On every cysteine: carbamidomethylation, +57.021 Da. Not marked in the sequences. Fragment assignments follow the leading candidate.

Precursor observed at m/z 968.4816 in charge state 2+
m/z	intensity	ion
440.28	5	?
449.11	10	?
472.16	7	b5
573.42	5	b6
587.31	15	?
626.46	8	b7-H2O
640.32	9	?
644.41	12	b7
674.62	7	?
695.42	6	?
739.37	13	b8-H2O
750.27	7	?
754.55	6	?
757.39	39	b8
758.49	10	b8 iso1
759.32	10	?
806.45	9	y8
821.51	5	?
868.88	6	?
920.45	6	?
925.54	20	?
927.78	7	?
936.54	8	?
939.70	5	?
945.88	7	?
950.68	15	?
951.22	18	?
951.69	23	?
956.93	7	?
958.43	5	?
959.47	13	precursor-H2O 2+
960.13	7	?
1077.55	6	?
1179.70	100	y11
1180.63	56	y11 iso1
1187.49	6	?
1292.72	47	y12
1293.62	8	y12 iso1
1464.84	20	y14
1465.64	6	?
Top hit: ADDAVTALPLYTSAVEGSR
Confidence: 90%
Chemical formula: C83H134N22O31
Calculated monoisotopic mass: 1934.9585 Da
Error: -5.1 ppm
Matched intensity: 60%
Bonds covered: 5 of 18
Source protein: Uncharacterized protein (AB1Y20_012976, A0AB34IJX0)
Taxon: Prymnesium parvum
Measured neutral mass: 1934.949 Da
Order not shown by the fragments: A1-V5, P9-Y11, T12-R19

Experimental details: The analysed material came from Prymnesium parvum. Experimental condition: strain: 12B1; material: lyophilized cell pellet; extract: tryptic peptides (urea/SDS lysate). The protein sample was treated with trypsin for digestion. For these measurements the instrument was Orbitrap Fusion and fragmentation was done by CID. The fragment scans are low resolution (about ±0.5 m/z).